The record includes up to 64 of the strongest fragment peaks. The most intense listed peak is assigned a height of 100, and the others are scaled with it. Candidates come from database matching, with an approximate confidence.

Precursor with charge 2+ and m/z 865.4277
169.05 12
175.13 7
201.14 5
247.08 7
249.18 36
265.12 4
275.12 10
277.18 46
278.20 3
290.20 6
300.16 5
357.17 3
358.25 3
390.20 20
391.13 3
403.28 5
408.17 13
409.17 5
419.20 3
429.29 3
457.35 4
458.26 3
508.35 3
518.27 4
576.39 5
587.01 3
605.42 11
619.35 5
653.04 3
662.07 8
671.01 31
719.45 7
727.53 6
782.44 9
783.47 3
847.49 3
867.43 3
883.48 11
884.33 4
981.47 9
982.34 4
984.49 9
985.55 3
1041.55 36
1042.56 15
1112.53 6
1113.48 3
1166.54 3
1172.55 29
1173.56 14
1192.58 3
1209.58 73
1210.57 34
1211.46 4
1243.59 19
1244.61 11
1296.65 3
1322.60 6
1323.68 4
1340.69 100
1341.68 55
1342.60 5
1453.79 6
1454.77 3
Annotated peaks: 175.13: y1+ | 290.20: y2+ | 419.20: y3+ | 518.27: y4+ | 619.35: y5+ | 782.44: y6+ | 883.48: y7+ | 984.49: y8+ | 1041.55: y9+ | 1172.55: y10+ | 587.01: y10++ | 1243.59: y11+ | 1340.69: y12+ | 671.01: y12++ | 1453.79: y13+ | 727.53: y13++ | 277.18: b2+ | 390.20: b3+ | 847.49: b8+ | 1322.60: y12-H2O+ | 249.18: a2+ | 391.13: b3+ M+1 | 783.47: y6+ M+1 | 884.33: y7+ M+1 | 985.55: y8+ M+1 | 1042.56: y9+ M+1 | 1173.56: y10+ M+1 | 1244.61: y11+ M+1 | 1341.68: y12+ M+1 | 1454.77: y13+ M+1
Match: IYIPAMGTTYTVEDR
Confidence: 99%
Bond coverage: 13 of 14 | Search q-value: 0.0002 | Neutral mass: 1728.841 Da | Stretches of unproven order: I1-Y2

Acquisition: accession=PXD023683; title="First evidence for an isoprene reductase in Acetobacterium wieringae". Proteolysis: trypsin. These are HCD spectra acquired on Orbitrap Fusion Lumos. Fragment masses are of low resolution, good to about 0.5 m/z.